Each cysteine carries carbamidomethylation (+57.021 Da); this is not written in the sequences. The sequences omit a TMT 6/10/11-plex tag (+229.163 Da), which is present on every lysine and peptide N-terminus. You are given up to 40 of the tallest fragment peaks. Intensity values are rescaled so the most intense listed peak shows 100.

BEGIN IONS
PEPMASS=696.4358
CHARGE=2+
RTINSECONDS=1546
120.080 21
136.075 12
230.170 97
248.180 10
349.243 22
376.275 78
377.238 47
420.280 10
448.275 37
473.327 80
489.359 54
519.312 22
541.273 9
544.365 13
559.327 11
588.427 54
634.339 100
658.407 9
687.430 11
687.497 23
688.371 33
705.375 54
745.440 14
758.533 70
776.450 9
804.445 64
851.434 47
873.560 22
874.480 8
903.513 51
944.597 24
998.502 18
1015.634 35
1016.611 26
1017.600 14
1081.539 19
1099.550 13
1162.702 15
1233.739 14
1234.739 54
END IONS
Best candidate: FAADAVVLK (very strong)
Modifications: only the fixed ones
Elemental formula: C60[13C]8H112N12[15N]2O16
Precursor error: -1.4 ppm
Observed mass: 1390.857 Da
Residues the ladder does not order: none
Assigned peaks:
m/z 120.080: F immonium
m/z 230.170: tag ion
m/z 349.243: a1
m/z 376.275: y1
m/z 377.238: b1
m/z 420.280: a2
m/z 448.275: b2
m/z 489.359: y2
m/z 519.312: b3
m/z 588.427: y3
m/z 634.339: b4
m/z 687.430: prec-18^2
m/z 687.497: y4
m/z 705.375: b5
m/z 758.533: y5
m/z 776.450: a6
m/z 804.445: b6
m/z 873.560: y6
m/z 903.513: b7
m/z 944.597: y7
m/z 1015.634: y8

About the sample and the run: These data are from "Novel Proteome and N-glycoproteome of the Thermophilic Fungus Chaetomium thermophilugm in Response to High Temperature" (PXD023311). Derived from Thermochaetoides thermophila. Conditions of this sample: strain: CGMCC 3.17990; material: mycelium; medium: CCM medium; time: 3 days growth; temperature: 30, 50 and 55 °C mixed in one TMT set; fraction: 13. Digested with trypsin. Fragmentation by HCD; spectra measured on Q Exactive Plus.